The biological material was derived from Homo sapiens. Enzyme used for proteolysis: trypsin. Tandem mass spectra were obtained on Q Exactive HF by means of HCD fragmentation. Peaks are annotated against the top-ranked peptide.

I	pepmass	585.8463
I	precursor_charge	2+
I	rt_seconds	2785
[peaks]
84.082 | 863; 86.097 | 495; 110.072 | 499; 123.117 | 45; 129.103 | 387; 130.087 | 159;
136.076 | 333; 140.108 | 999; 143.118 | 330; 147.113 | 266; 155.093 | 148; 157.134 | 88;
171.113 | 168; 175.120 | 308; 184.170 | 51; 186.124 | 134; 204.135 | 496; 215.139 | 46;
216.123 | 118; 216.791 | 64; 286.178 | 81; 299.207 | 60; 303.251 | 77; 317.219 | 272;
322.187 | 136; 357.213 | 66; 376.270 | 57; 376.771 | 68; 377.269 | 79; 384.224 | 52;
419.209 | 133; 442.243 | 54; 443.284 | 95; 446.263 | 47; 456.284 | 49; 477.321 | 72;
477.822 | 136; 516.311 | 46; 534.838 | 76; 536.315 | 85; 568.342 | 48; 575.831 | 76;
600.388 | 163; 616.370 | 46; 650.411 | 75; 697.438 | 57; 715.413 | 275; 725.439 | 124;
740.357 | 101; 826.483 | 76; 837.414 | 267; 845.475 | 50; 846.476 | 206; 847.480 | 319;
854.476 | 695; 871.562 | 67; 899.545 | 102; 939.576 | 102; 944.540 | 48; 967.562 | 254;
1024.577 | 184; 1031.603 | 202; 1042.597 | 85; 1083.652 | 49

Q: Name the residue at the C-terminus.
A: Lysine, written K.

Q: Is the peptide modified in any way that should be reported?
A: No reportable modification.

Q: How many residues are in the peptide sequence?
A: 11 residues in total.

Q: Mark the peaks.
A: {"imm(K-17)": 84.08, "imm(L/I)": 86.10, "y1-18": 129.10, "y1-17": 130.09, "a2": 143.12, "y1": 147.11, "b2": 171.11, "y2-18": 186.12, "y2": 204.14, "y3-18": 299.21, "y3": 317.22, "b4": 442.24, "y8^2": 443.28, "y4": 446.26, "y10^2": 536.32, "y6": 616.37, "a7": 697.44, "b7": 725.44, "a8": 826.48, "b8": 854.48, "b9": 967.56, "b10": 1024.58}

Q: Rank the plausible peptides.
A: VADRLGLELGK
Conf.: 0.99

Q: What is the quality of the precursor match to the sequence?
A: That is an error of +1.0 ppm, since the calculated m/z is 585.8457.

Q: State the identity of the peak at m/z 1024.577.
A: The ion b10 gives the peak at m/z 1024.577; it corresponds to the first 10 residues (VADRLGLELG), charge 1+.

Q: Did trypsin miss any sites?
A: Cleavage was missed after R4, for a total of 1.